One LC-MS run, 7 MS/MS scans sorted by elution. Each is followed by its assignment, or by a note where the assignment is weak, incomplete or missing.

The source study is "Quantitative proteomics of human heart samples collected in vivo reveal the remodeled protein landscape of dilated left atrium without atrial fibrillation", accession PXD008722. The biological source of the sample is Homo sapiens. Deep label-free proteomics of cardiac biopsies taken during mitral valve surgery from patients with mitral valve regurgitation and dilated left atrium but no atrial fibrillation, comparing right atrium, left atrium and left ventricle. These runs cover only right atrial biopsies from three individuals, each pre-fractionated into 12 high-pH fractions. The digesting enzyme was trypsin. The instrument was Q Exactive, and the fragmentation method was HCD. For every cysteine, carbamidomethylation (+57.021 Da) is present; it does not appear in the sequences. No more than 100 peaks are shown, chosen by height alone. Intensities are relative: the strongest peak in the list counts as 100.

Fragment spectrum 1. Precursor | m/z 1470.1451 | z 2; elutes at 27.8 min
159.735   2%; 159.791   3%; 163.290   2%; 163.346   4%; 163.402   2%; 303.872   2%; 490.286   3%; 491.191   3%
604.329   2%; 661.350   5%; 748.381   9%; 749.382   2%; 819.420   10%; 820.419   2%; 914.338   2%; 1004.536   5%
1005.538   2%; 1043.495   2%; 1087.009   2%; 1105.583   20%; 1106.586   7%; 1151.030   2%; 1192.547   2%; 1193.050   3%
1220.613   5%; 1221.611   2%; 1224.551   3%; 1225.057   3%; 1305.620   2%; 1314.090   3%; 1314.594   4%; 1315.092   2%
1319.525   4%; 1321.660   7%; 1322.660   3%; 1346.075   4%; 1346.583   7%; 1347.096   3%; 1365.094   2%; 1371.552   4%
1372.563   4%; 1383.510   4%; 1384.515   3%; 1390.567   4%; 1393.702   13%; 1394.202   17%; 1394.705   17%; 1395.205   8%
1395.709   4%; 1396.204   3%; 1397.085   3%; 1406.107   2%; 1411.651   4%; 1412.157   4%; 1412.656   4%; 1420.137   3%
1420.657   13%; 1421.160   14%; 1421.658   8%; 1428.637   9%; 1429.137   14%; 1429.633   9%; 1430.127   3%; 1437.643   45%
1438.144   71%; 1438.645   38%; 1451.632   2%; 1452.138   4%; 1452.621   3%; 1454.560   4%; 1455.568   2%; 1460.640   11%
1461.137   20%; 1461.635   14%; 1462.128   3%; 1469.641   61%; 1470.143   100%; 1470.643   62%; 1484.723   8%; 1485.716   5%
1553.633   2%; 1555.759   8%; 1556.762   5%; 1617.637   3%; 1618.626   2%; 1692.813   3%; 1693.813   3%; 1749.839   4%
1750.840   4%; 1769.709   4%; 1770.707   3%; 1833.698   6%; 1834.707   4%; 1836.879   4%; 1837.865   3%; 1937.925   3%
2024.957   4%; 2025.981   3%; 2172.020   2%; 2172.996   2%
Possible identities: {"SCSGVM[+15.9949]EFSTSGHAYTDTGKASGNLETK picked at isotope +1": 0.99}
Bonds covered: 20 of 27
Species: Homo sapiens
Precursor neutral mass: 2938.276 Da (M+1 peak)
Explained peaks:
490.29,y4
604.33,y5
661.35,y6
748.38,y7
819.42,y8
1004.54,y10
1105.58,y11
1220.61,y12
1321.66,y13
1484.72,y14
1555.76,y15
1692.81,y16
1749.84,y17
1836.88,y18
1937.93,y19
2024.96,y20
2172.02,y21
1151.03,y22(2+)
1224.55,y23(2+)
491.19,b5
914.34,b8
1454.56,b14
1617.64,b15
1833.70,b17
1346.08,b26(2+)
1192.55,y23-64(2+)
1319.53,b13-64
1390.57,b14-64
1553.63,b15-64
1769.71,b17-64
1437.64,parent-64(2+)
1460.64,parent-18(2+)
1469.64,parent(2+)
749.38,y7 M+1
820.42,y8 M+1
1005.54,y10 M+1
1106.59,y11 M+1
1193.05,y23-64(2+) M+1
1221.61,y12 M+1
1225.06,y23(2+) M+1
1322.66,y13 M+1
1346.58,b26(2+) M+1
1347.10,b26(2+) M+2
1438.14,parent-64(2+) M+1
1438.65,parent-64(2+) M+2
1455.57,b14 M+1
1461.14,parent-18(2+) M+1
1461.64,parent-18(2+) M+2
1462.13,parent-18(2+) M+3
1470.14,parent(2+) M+1
1470.64,parent(2+) M+2
1485.72,y14 M+1
1556.76,y15 M+1
1693.81,y16 M+1
1750.84,y17 M+1
1770.71,b17-64 M+1
1834.71,b17 M+1

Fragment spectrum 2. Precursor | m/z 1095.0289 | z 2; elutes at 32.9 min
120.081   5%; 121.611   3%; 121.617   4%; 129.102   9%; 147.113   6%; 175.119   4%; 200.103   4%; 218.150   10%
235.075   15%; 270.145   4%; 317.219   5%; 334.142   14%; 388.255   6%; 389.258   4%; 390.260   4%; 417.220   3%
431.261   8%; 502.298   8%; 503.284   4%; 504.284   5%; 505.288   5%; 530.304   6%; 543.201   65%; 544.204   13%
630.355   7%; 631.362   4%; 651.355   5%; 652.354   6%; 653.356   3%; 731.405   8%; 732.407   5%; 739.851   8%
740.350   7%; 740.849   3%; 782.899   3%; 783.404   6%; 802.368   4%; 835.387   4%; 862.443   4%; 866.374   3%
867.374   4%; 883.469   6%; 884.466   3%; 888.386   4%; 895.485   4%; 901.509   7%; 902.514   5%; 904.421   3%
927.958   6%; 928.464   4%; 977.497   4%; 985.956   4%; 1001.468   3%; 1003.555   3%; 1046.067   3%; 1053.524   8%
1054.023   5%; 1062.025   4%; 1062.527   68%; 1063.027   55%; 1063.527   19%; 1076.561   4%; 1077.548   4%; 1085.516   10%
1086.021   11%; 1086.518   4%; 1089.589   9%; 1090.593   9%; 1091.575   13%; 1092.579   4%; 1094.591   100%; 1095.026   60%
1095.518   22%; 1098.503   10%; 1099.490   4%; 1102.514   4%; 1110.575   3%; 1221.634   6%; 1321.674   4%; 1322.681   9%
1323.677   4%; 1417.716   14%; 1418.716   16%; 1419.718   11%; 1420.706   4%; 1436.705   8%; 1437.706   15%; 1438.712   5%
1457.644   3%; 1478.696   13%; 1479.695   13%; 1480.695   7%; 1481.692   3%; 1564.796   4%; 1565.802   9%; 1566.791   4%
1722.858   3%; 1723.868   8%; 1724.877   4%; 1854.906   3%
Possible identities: {"SM[+15.9949]VMGTKDTMSTGLTGAANVAK picked at isotope +2": 0.99}
Bonds covered: 15 of 21
Species: Homo sapiens
Precursor neutral mass: 2188.043 Da (M+2 peak)
Explained peaks:
147.11,y1
218.15,y2
317.22,y3
431.26,y4
502.30,y5
630.36,y7
731.41,y8
901.51,y10
1089.59,y12
1321.67,y14
1436.71,y15
1564.80,y16
782.90,y16(2+)
1722.86,y18
235.08,b2
334.14,b3
866.37,b8
129.10,y1-18
270.15,b3-64
1062.03,parent-64(2+)
1085.52,parent-17(2+)
200.10,int(GAA)
631.36,y7 M+1
732.41,y8 M+1
783.40,y16(2+) M+1
867.37,b8 M+1
902.51,y10 M+1
1062.53,parent-64(2+) M+1
1063.03,parent-64(2+) M+2
1063.53,parent-64(2+) M+3
1086.02,parent-17(2+) M+1
1086.52,parent-17(2+) M+2
1090.59,y12 M+1
1322.68,y14 M+1
1323.68,y14 M+2
1437.71,y15 M+1
1438.71,y15 M+2
1565.80,y16 M+1
1723.87,y18 M+1
1724.88,y18 M+2

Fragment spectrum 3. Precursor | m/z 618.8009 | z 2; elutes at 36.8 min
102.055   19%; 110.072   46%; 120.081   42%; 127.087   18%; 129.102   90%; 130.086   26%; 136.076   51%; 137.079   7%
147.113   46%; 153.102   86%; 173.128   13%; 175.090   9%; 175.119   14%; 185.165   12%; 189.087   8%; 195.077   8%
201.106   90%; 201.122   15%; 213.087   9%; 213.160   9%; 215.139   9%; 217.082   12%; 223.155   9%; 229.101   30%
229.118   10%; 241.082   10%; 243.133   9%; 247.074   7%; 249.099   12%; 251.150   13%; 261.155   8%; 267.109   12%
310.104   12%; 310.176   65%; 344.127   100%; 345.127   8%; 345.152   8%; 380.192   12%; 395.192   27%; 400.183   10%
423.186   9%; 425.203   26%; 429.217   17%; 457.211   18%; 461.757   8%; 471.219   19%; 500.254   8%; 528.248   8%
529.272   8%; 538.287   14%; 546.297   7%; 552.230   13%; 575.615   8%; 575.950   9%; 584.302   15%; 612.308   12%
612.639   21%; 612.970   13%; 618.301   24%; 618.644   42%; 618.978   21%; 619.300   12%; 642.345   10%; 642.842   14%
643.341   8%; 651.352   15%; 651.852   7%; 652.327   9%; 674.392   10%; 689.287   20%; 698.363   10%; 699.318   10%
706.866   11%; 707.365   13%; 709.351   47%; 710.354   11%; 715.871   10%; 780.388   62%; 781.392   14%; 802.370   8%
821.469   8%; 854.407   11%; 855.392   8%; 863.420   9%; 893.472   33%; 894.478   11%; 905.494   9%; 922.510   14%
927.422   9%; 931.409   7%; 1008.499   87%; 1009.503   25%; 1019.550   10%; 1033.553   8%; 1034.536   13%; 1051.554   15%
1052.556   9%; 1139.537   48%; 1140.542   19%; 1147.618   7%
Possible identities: {"PMDLAGNIDYK": 0.99}
Error: +1.3 ppm
Bonds covered: 10 of 10
Species: Homo sapiens
Precursor neutral mass: 1235.587 Da
Explained peaks:
147.11,y1
310.18,y2
425.20,y3
538.29,y4
652.33,y5
709.35,y6
780.39,y7
893.47,y8
1008.50,y9
1139.54,y10
229.10,b2
344.13,b3
457.21,b4
528.25,b5
699.32,b7
927.42,b9
129.10,y1-18
130.09,y1-17
201.11,a2
429.22,a4
500.25,a5
201.12,int(DL-28)
229.12,int(DL)
247.07,int(MD)
400.18,int(GNID)
136.08,immonium Y
137.08,immonium Y M+1
345.13,b3 M+1
710.35,y6 M+1
781.39,y7 M+1
894.48,y8 M+1
1009.50,y9 M+1
1140.54,y10 M+1

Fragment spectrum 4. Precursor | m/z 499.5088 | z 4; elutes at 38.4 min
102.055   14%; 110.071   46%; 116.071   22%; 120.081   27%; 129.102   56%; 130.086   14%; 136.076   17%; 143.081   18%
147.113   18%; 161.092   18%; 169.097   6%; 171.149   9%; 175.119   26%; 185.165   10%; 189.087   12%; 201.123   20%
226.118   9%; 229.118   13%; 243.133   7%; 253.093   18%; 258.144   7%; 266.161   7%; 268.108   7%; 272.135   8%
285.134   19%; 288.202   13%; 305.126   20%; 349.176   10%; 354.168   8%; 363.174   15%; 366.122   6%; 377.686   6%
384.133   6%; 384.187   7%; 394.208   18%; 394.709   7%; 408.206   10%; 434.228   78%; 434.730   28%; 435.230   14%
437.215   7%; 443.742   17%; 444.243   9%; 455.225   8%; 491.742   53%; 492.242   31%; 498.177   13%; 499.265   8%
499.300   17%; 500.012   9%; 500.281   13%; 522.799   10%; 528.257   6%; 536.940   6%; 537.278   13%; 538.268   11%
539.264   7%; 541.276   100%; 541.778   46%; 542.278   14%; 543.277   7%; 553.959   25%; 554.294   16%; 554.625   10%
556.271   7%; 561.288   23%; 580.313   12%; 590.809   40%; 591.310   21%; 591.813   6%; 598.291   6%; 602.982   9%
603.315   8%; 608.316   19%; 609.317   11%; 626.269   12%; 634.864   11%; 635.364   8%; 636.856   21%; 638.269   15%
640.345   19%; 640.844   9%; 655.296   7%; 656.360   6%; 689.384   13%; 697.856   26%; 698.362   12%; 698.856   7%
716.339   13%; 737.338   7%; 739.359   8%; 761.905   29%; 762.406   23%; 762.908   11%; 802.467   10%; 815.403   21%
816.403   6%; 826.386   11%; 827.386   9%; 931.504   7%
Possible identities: no confident match
Precursor neutral mass: 1994.006 Da

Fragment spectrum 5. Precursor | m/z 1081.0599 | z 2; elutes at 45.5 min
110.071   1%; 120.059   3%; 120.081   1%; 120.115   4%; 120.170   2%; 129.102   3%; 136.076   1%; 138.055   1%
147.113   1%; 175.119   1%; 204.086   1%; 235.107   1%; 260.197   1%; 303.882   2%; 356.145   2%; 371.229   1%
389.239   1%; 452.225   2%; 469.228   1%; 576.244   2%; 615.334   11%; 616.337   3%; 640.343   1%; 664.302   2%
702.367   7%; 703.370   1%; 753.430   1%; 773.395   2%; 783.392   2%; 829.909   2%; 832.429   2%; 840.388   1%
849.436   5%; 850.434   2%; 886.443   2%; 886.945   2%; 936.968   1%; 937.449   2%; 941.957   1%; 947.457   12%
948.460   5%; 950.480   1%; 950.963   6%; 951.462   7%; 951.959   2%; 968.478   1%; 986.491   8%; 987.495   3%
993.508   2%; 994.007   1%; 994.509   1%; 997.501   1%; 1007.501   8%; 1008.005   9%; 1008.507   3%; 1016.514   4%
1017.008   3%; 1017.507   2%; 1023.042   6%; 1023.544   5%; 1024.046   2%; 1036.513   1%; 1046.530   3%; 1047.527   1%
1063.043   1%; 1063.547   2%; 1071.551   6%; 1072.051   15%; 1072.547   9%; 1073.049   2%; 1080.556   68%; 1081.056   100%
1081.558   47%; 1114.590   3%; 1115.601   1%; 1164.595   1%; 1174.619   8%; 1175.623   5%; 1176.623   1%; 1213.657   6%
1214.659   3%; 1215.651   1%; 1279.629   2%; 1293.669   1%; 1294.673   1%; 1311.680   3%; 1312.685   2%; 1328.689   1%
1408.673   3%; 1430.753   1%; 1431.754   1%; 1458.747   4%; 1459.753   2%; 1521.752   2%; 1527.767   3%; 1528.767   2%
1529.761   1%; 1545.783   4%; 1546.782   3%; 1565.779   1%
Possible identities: {"DRFSVNLDVKHFSPEELK picked at isotope +1": 0.99}
Bonds covered: 11 of 17
Species: Homo sapiens
Precursor neutral mass: 2160.105 Da (M+1 peak)
Explained peaks:
147.11,y1
260.20,y2
389.24,y3
615.33,y5
702.37,y6
849.44,y7
986.49,y8
1114.59,y9
1213.66,y10
1328.69,y11
1023.04,y17(2+)
832.43,b7
947.46,b8
1046.53,b9
1174.62,b10
1311.68,b11
1458.75,b12
1545.78,b13
773.40,b13(2+)
886.44,b15(2+)
950.96,b16(2+)
1007.50,b17(2+)
129.10,y1-18
371.23,y3-18
968.48,y8-18
1293.67,b11-18
1527.77,b13-18
941.96,b16-18(2+)
1430.75,a12
1071.55,parent-18(2+)
1072.05,parent-17(2+)
1080.56,parent(2+)
235.11,int(FS)
356.15,int(PEE)
469.23,int(PEEL)
110.07,immonium H
120.08,immonium F
616.34,y5 M+1
703.37,y6 M+1
850.43,y7 M+1
886.95,b15(2+) M+1
948.46,b8 M+1
951.46,b16(2+) M+1
951.96,b16(2+) M+2
987.50,y8 M+1
1008.01,b17(2+) M+1
1008.51,b17(2+) M+2
1023.54,y17(2+) M+1
1024.05,y17(2+) M+2
1047.53,b9 M+1
1072.55,parent-17(2+) M+1
1073.05,parent-17(2+) M+2
1081.06,parent(2+) M+1
1081.56,parent(2+) M+2
1115.60,y9 M+1
1175.62,b10 M+1
1176.62,b10 M+2
1214.66,y10 M+1
1294.67,b11-18 M+1
1312.69,b11 M+1
1431.75,a12 M+1
1459.75,b12 M+1
1528.77,b13-18 M+1
1529.76,b13-18 M+2
1546.78,b13 M+1

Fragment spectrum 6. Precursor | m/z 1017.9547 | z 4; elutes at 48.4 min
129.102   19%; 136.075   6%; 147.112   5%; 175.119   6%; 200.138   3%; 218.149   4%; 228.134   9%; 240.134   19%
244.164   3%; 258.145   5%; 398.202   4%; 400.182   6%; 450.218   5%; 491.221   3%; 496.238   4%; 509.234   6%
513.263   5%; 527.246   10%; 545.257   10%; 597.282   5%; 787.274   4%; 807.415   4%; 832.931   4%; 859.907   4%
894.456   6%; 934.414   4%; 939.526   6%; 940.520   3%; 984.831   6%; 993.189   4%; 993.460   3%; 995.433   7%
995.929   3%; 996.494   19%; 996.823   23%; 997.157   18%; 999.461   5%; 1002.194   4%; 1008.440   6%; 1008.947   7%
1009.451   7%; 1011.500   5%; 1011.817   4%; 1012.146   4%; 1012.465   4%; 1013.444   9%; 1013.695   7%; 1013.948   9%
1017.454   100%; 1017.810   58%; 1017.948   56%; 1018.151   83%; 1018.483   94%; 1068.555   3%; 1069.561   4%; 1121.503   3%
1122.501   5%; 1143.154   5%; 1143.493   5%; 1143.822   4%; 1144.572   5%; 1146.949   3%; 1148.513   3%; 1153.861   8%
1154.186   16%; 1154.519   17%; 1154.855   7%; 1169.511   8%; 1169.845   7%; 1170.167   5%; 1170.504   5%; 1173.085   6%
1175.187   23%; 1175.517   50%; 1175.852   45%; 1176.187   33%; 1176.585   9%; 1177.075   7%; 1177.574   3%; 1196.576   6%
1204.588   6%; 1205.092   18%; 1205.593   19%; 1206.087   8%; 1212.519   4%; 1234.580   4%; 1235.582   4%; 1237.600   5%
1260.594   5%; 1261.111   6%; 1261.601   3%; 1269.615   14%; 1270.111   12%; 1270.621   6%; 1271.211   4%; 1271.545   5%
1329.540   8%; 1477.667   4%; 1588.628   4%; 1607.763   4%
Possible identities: {"EKGTEPPFSGIYLNNKEAGM[+15.9949]YHCVCCDSPLFSSEK picked at isotope +1": 0.85}
Bonds covered: 12 of 34
Species: Homo sapiens
Precursor neutral mass: 4067.790 Da (M+1 peak)
Explained peaks:
147.11,y1
450.22,y4
597.28,y5
807.42,y7
894.46,y8
1169.51,y10
1329.54,y11
1588.63,y13
1146.95,y19(2+)
1013.44,y25(3+)
1175.19,y30(3+)
258.15,b2
545.26,b5
129.10,y1-18
496.24,y9-18(2+)
240.13,b2-18
398.20,b4-18
527.25,b5-18
1012.47,b10-18
136.08,immonium Y
1170.50,y10 M+1
1175.52,y30(3+) M+1
1175.85,y30(3+) M+2
1176.19,y30(3+) M+3

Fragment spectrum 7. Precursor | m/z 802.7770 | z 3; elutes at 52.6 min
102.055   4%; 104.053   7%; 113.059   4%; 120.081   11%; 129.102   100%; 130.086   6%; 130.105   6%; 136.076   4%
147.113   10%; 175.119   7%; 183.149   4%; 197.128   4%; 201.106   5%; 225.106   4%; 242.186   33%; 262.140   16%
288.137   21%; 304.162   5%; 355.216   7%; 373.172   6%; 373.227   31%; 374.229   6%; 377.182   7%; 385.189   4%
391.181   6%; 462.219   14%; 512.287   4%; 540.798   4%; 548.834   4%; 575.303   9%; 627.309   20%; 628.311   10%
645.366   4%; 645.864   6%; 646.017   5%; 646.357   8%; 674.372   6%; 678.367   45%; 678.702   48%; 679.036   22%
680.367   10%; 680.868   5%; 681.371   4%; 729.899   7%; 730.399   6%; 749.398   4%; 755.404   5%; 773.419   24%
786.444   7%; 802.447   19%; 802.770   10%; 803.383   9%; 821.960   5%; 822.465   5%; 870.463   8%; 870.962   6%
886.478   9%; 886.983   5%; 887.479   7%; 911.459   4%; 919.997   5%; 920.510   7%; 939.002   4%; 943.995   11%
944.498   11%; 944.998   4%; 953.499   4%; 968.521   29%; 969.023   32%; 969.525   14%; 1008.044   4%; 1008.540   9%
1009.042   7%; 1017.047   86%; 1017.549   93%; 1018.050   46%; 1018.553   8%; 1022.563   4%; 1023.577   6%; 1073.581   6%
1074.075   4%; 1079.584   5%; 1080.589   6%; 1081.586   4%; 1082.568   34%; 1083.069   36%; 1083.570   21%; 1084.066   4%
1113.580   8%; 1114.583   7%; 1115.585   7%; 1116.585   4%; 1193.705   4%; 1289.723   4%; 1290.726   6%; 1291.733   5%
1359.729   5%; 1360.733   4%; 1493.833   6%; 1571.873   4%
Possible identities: {"LKMPPVLEERVPINDVLAEDK picked at isotope +1": 0.99}
Bonds covered: 13 of 20
Species: Homo sapiens
Precursor neutral mass: 2405.309 Da (M+1 peak)
Explained peaks:
147.11,y1
262.14,y2
391.18,y3
462.22,y4
575.30,y5
674.37,y6
1113.58,y10
749.40,y13(2+)
870.46,y15(2+)
920.00,y16(2+)
968.52,y17(2+)
1017.05,y18(2+)
678.37,y18(3+)
1082.57,y19(2+)
242.19,b2
373.23,b3
129.10,y1-18
130.09,y1-17
373.17,y3-18
1008.04,y18-18(2+)
1008.54,y18-17(2+)
355.22,b3-18
802.45,parent(3+)
197.13,int(PV)
102.06,immonium E
104.05,immonium M
130.11,y1-18 M+1
374.23,b3 M+1
678.70,y18(3+) M+1
679.04,y18(3+) M+2
870.96,y15(2+) M+1
969.02,y17(2+) M+1
969.53,y17(2+) M+2
1009.04,y18-17(2+) M+1
1017.55,y18(2+) M+1
1018.05,y18(2+) M+2
1018.55,y18(2+) M+3
1083.07,y19(2+) M+1
1083.57,y19(2+) M+2
1084.07,y19(2+) M+3
1114.58,y10 M+1
1115.59,y10 M+2
1116.59,y10 M+3